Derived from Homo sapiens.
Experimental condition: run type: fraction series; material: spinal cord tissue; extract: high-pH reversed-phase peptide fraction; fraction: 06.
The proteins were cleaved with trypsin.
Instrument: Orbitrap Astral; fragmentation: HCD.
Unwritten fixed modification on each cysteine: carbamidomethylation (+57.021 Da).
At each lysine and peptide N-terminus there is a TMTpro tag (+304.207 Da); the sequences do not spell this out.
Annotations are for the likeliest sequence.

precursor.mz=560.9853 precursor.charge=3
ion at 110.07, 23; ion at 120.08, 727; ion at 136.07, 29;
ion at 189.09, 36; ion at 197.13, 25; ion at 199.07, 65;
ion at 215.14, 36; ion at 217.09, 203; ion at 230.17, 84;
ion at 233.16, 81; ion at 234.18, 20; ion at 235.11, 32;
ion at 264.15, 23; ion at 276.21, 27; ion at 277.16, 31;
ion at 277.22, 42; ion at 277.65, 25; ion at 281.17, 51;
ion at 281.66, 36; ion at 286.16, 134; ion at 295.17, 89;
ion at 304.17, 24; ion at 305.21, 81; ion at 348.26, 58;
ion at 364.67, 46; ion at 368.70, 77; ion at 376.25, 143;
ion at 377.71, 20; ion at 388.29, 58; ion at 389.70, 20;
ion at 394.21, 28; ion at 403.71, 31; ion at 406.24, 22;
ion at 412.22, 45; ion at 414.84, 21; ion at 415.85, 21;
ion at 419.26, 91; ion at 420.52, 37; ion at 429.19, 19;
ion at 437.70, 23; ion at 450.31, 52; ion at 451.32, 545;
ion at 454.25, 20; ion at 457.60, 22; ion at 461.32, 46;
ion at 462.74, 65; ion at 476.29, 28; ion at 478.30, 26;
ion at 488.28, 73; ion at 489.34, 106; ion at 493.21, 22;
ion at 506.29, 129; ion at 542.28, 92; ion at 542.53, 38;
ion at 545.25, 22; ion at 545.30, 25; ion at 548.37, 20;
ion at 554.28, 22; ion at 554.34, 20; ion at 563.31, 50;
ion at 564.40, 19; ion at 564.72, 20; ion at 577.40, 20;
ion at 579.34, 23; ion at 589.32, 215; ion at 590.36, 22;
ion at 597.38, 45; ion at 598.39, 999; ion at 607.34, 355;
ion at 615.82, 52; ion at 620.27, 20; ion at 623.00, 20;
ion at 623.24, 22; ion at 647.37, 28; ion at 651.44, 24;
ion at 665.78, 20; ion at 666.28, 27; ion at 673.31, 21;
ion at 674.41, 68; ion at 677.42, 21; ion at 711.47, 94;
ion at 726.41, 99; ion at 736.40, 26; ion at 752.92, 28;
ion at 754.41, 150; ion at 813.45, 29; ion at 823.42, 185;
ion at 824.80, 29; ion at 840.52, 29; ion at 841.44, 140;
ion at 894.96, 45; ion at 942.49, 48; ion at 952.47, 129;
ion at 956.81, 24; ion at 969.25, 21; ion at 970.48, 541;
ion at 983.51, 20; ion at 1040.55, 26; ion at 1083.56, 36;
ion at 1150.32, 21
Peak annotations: [(120.08, "F immonium"), (189.09, "ST internal"), (235.11, "FS internal"), (305.21, "cleaved tag"), (419.26, "b1"), (451.32, "y1"), (478.30, "a2"), (488.28, "b2-H2O"), (506.29, "b2"), (579.34, "a3"), (589.32, "b3-H2O"), (598.39, "y2"), (607.34, "b3"), (711.47, "y3"), (726.41, "a4"), (736.40, "b4-H2O"), (754.41, "b4"), (813.45, "a5"), (823.42, "b5-H2O"), (840.52, "y4"), (841.44, "b5"), (942.49, "a6"), (952.47, "b6-H2O"), (970.48, "b6"), (1083.56, "b7")]
Possible peptides:
* NSTFSEIFK 99%
Explained intensity: 62%
Backbone bonds with an ion: 8 of 8
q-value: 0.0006
Protein's organism: Homo sapiens